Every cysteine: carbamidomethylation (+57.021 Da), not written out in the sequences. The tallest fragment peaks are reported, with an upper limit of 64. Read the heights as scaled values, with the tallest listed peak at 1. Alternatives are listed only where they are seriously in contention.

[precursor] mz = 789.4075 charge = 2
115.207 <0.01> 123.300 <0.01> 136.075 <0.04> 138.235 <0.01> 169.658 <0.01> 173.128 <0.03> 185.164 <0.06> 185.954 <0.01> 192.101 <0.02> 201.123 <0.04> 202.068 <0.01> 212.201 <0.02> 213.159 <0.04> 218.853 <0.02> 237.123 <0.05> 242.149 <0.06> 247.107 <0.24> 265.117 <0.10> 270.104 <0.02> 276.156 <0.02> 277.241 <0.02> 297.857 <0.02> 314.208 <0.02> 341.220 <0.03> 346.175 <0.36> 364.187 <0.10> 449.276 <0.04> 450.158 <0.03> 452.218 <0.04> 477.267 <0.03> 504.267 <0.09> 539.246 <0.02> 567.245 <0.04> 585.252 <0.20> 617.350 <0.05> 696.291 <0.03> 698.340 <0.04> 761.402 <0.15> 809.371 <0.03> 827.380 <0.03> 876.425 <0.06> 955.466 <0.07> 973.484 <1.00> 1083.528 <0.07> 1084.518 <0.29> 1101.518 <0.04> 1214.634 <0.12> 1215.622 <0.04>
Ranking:
1) YTVLQPDGSIDIEK, almost certain
Modifications: none
Elemental formula: C70H112N16O25
Monoisotopic mass: 1576.7985 Da
Precursor mass error: +1.3 ppm
Share of listed intensity explained: 87%
Bonds covered: 9 of 13
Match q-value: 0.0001
Organism: Staphylococcus aureus
Precursor neutral mass: 1576.800 Da
Stretches of unproven order: Y1-T2, G8-S9, D11-I12, E13-K14
What each peak is:
136.08	imm. Y
173.13	internal-TV-28
185.16	internal-VL-28
201.12	internal-TV
213.16	internal-VL
237.12	a(2)
242.15	internal-LQ
247.11	b(2)-18
265.12	b(2)
276.16	y(2)
314.21	internal-TVL
341.22	internal-VLQ
346.18	b(3)-18
364.19	b(3)
449.28	a(4)
477.27	b(4)
504.27	y(4)
585.25	internal-PDGSID
617.35	y(5)
761.40	y(7)
876.43	y(8)
955.47	y(9)-18
973.48	y(9)
1083.53	y(10)-18
1084.52	y(10)-17
1214.63	y(11)

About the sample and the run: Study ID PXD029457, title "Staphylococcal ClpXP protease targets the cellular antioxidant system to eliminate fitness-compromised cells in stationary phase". The analysed material came from Staphylococcus aureus. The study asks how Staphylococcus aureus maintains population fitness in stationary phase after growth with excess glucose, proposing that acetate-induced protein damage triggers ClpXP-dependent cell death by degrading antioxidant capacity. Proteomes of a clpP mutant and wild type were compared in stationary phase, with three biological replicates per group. Enzyme: trypsin. Data were collected on Orbitrap Fusion Lumos.